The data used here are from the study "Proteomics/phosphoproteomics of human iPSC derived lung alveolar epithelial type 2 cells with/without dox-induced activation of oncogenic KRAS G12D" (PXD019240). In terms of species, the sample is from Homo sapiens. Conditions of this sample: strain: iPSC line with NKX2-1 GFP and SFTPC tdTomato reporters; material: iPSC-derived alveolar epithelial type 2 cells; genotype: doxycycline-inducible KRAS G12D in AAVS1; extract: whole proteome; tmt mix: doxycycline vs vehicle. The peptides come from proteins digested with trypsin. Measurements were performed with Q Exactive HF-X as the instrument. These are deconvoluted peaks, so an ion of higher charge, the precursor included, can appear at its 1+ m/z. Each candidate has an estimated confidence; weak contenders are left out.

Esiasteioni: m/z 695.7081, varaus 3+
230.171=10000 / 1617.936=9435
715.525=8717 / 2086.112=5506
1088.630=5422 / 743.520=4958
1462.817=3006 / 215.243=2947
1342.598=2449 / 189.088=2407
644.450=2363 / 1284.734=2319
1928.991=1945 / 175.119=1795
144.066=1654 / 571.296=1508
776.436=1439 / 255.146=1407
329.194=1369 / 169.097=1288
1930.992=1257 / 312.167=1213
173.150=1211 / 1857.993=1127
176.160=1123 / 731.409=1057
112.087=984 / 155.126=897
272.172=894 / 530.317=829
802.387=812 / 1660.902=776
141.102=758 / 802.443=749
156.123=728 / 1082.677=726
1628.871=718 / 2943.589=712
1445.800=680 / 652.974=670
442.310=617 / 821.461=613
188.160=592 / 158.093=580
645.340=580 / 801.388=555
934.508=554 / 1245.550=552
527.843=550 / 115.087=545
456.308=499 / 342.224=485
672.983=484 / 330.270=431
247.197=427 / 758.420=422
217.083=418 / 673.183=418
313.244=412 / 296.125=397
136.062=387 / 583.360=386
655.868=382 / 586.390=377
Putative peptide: (tmt)-K(tmt)GVPAGNSDTEGGQPGR
Match confidence: secure, 98%
Modifications: a TMT 6/10/11-plex tag on the N-terminus and a TMT 6/10/11-plex tag on K1; Formula: C81[13C]8H147N25[15N]2O30; Precursor error: +0.4 ppm; Intensity explained: 41%; Bond coverage: 10 of 16; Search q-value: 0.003; Protein match: Apoptotic chromatin condensation inducer in the nucleus (ACIN1, Q9UKV3); Position in protein: 831-847; Taxon: Homo sapiens; Neutral mass: 2084.102 Da; Stretches of unproven order: K1-G2, G6-N7, S8-D9, T10-E11, P15-G16
Assignments: {"intact tag": 230.171, "a3": 715.525, "b3": 743.520, "y14": 1342.598, "b2": 644.450, "b9": 1284.734, "y1": 175.119, "y6": 571.296, "y3": 329.194, "y3-NH3": 312.167, "immonium R-NH3": 112.087, "b7": 1082.677, "b13": 1628.871, "y1-NH3": 158.093, "y8": 801.388, "y13": 1245.550, "b5(2+)": 456.308}